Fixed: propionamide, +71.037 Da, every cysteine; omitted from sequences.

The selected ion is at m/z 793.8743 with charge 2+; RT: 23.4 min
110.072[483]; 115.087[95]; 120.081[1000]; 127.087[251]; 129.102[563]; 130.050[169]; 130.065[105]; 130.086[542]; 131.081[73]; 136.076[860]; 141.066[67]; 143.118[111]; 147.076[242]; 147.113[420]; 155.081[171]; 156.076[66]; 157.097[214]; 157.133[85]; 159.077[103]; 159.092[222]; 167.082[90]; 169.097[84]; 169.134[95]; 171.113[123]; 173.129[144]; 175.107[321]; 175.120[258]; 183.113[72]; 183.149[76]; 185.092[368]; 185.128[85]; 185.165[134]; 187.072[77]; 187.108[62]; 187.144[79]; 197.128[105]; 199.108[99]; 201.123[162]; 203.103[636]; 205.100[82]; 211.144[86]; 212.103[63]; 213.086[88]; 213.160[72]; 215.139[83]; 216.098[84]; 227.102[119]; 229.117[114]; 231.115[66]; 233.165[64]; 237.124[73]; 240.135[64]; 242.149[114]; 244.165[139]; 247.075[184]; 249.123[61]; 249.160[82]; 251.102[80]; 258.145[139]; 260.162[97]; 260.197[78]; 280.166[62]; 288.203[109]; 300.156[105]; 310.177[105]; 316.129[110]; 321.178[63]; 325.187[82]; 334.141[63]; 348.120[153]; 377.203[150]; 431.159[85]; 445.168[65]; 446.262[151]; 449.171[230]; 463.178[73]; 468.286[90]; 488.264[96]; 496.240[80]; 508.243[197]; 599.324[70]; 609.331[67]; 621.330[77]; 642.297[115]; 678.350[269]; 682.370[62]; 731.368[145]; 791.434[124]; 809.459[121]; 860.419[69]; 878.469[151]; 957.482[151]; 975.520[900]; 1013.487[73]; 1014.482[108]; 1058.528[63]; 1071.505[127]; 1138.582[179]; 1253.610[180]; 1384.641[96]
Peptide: TTMDYPSLGLMTEK
Reliability: 99%
Modified residues: none | Chemical formula: C68H111N15O24S2 | Calculated mass: 1585.7368 Da | Precursor mass error: -1.7 ppm | Matched intensity: 44% | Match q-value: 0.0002 | From protein: Integrin beta-3 (ITGB3, P05106) | Protein positions: 311-324 | Organism: Homo sapiens | Precursor neutral mass: 1585.734 Da | Cleavage: one end was not made by the enzyme | Residues whose order the peaks leave open: T12-E13
Labelled peaks: y1-H2O+ 129.102 | y1-NH3+ 130.086 | immonium Y 136.076 | y1+ 147.113 | a2+ 175.107 | b2-H2O+ 185.092 | b2+ 203.103 | y2-H2O+ 258.145 | b3-H2O+ 316.129 | b3+ 334.141 | internal TMD 348.120 | y3+ 377.203 | b4-H2O+ 431.159 | b4+ 449.171 | internal PSLGL 468.286 | y9++ 488.264 | y4+ 508.243 | internal PSLGLM 599.324 | y5+ 621.330 | y6+ 678.350 | y7+ 791.434 | y8+ 878.469 | y9+ 975.520 | y10+ 1138.582 | y11+ 1253.610 | y12+ 1384.641

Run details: This one is from Homo sapiens. Conditions of this sample: material: cerebral thrombus; clinical group: acute ischemic stroke with large vessel occlusion; treatment: mechanical thrombectomy; extract: gel portion 130-40 kDa, in-gel tryptic digest. Proteolysis was carried out with trypsin. Fragment spectra were generated by HCD and measured on Q Exactive.